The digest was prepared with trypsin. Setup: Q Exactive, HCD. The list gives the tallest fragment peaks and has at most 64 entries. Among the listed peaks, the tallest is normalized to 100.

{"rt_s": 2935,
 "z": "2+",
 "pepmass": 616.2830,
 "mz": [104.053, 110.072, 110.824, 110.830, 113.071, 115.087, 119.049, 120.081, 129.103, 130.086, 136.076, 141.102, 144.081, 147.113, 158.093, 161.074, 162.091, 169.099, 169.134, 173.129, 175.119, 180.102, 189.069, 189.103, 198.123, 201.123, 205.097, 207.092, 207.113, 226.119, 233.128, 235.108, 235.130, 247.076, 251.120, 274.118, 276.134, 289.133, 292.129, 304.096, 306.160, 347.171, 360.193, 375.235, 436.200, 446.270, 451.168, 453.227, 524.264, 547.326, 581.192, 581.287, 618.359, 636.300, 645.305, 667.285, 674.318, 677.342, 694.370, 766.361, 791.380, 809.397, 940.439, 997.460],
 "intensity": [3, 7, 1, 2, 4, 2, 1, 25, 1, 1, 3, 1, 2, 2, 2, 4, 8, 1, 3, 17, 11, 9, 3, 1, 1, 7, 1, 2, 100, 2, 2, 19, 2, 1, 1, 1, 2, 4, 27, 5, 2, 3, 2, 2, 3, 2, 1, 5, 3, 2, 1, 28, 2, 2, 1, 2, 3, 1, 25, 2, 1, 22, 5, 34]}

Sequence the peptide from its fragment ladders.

At charge 2+, a precursor m/z of 616.2830 gives a neutral mass of 1230.551 Da.

y ions in order from the C-terminus, measured from water plus a proton (19.018):
y1 175.119: +156.101 = R
y2 306.160: +131.041 = M
y3 453.227: +147.067 = F
y4 524.264: +71.037 = A
y5 581.287: +57.023 = G
y6 694.370: +113.083 = L/I
y7 809.397: +115.027 = D
y8 940.439: +131.042 = M
y9 997.460: +57.021 = G
MH+ exceeds the last y ion by 234.10, corresponding to a gap (could be A + Y, or F + S, or H + P, in either order)

b ions in order from the N-terminus, measured from a proton (1.007):
b2 235.108: +234.101 = a gap (could be A + Y, or F + S, or H + P, in either order)
b3 292.129: +57.021 = G

Reading, N- to C-terminus: (234.101 Da)GMDLGAFMR (unresolved stretches are given as masses). Any L could be I.

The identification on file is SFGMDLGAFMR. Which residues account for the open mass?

- SF: calculated 234.100, observed 234.101
Its calculated mass is 1230.553 Da, and the precursor gives 1230.551.

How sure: 99%
Annotated peaks: immonium M = 104.053, immonium F = 120.081, y1-NH3 = 158.093, int(GM-CO) = 161.074, y1 = 175.119, int(GM) = 189.069, int(FG) = 205.097, a2 = 207.113, b2 = 235.108, int(MD) = 247.076, b3-H2O = 274.118, int(GAF) = 276.134, y2-NH3 = 289.133, b3 = 292.129, int(GMD) = 304.096, y2 = 306.160, y3-NH3 = 436.200, int(FGMD) = 451.168, y3 = 453.227, y4 = 524.264, y5 = 581.287, y6-NH3 = 677.342, y6 = 694.370, y7-H2O = 791.380, y7 = 809.397, y8 = 940.439, y9 = 997.460